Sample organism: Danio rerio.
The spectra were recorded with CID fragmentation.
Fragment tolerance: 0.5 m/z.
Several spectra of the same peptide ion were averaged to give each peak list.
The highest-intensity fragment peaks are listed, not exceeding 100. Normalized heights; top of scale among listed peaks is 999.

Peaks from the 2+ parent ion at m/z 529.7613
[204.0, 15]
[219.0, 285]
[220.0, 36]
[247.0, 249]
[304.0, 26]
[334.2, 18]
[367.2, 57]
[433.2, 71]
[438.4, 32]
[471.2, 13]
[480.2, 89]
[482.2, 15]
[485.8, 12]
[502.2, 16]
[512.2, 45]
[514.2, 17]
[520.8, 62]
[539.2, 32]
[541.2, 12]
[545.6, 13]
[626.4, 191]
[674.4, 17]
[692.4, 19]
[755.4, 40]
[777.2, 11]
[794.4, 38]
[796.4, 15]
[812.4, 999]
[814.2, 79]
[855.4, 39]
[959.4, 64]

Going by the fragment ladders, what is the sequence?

At charge 2+, a precursor m/z of 529.7613 gives a neutral mass of 1057.508 Da.

y fragments, read from the C-terminus, starting with one water and one proton (19.018):
y(n) 367.2: +348.2 = a gap of unknown composition
y(n) 438.4: +71.2 = A
y(n) 539.2: +100.8 = T
y(n) 626.4: +87.2 = S
y(n) 755.4: +129.0 = E
y(n) 812.4: +57.0 = G
y(n) 959.4: +147.0 = F
From: last y ion; to: whole peptide (MH+); difference: 99.1 = V

b ions: N-terminus first, starting mass one proton (1.007):
b2 247.0: +246.0 = a mass that would fit D + M, or F + V, or M(+15.99) + V
b3 304.0: +57.0 = G
b4 433.2: +129.2 = E
b(n) 855.4: +422.2 = a gap of unknown composition
From the last b ion up to MH+ less water: 185.1 = a mass that would fit A + N, or G + K/Q

The complement of y 367.2 lies 163.1 from b 855.4: Y

Combined: VFGESTAY[gap 185.1]. These steps give only the mass of each gap.

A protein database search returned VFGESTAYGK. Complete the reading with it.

Gap 185.1 -> GK (185.116)
The whole peptide comes to 1057.508 Da, against 1057.508 measured.

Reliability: confident, 99%
Assigned peaks:
  219.0 a2
  247.0 b2
  304.0 b3
  367.2 y3
  433.2 b4
  438.4 y4
  480.2 y9(2+)
  520.8 prec-18(2+)
  539.2 y5
  626.4 y6
  755.4 y7
  794.4 y8-18
  812.4 y8
  855.4 b8
  959.4 y9